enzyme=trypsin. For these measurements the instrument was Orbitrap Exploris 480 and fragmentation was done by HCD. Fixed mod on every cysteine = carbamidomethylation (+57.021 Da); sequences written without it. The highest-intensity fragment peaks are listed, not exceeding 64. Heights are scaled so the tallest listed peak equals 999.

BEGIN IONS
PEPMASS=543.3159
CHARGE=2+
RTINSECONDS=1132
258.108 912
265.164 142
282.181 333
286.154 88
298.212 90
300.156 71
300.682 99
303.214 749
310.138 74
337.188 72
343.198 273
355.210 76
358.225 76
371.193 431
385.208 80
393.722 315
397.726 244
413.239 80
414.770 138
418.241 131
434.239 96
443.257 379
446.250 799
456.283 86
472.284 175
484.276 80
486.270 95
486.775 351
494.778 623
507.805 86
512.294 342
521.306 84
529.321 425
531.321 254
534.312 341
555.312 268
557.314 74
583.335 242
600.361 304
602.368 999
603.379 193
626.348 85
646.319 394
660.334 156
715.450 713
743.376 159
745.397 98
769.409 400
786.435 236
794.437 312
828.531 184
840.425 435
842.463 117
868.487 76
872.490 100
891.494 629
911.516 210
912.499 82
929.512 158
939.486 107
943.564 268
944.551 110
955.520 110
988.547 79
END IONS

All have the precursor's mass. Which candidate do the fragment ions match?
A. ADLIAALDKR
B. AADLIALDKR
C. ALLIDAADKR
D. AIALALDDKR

Choice B, AADLIALDKR. Count of matched b and y ions: 10 for A, 16 for B, 5 for C and 4 for D.

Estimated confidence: 90%
Peak identities:
| m/z | ion |
|---|---|
| 258.108 | b3+ |
| 298.212 | LIA internal |
| 300.156 | ADL internal |
| 303.214 | y2+ |
| 343.198 | a4+ |
| 358.225 | y6++ |
| 371.193 | b4+ |
| 413.239 | ADLI internal |
| 414.770 | y7++ |
| 418.241 | y3+ |
| 456.283 | a5+ |
| 472.284 | y8++ |
| 484.276 | b5+ |
| 507.805 | y9++ |
| 531.321 | y4+ |
| 534.312 | precursor-H2O++ |
| 555.312 | b6+ |
| 602.368 | y5+ |
| 715.450 | y6+ |
| 828.531 | y7+ |
| 911.516 | b9+ |
| 943.564 | y8+ |